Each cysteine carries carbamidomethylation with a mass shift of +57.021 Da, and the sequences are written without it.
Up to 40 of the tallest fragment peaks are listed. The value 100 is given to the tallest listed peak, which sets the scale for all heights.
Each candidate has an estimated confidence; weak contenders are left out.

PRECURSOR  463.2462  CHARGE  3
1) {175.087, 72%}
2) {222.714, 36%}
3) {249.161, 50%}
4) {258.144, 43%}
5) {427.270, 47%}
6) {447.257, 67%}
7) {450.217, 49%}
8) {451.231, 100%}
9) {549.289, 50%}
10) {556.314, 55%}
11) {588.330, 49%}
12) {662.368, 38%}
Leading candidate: HEALFQLVESSK
Confidence: highly likely
Also possible: none found
Formula: C62H98N16O20 | Precursor mass error: +1.8 ppm | Backbone bonds with an ion: 4 of 11 | Protein's organism: Homo sapiens | Measured neutral mass: 1386.717 Da | Residues the ladder does not order: H1-L4, F5-Q6, E9-K12
Explained peaks: 450.217 -> y4, 451.231 -> b4, 549.289 -> y5, 662.368 -> y6

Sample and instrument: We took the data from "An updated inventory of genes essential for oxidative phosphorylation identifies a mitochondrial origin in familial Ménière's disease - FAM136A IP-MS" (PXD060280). The sample derives from Homo sapiens. The protein sample was treated with trypsin for digestion. Fragmentation by HCD; spectra measured on Orbitrap Exploris 480.